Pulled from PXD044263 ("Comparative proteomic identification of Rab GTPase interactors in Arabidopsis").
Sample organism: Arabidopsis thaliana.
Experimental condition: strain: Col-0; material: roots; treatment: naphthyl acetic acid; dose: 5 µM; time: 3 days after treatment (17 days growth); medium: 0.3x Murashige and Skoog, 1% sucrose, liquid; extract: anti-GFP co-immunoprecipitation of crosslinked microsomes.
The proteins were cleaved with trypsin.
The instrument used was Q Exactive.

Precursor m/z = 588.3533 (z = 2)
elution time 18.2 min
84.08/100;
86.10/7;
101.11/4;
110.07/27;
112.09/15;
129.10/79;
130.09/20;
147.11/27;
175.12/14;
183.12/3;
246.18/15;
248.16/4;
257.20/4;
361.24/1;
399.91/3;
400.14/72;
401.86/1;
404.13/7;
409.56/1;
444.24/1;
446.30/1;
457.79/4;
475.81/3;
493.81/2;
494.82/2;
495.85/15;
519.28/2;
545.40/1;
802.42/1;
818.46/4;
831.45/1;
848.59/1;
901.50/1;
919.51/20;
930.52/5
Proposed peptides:
1) KKTEAATTVVK (99%)
Error: -0.1 ppm
Cleavages seen: 6 of 10
Residues whose order the peaks leave open: E4-T7
Assigned peaks: 84.08 [imm. K-NH3], 101.11 [a_1], 129.10 [y_1-H2O], 130.09 [y_1-NH3], 147.11 [y_1], 246.18 [y_2], 257.20 [b_2], 446.30 [y_4], 818.46 [y_8], 831.45 [b_8], 901.50 [y_9-H2O], 919.51 [y_9], 930.52 [b_9]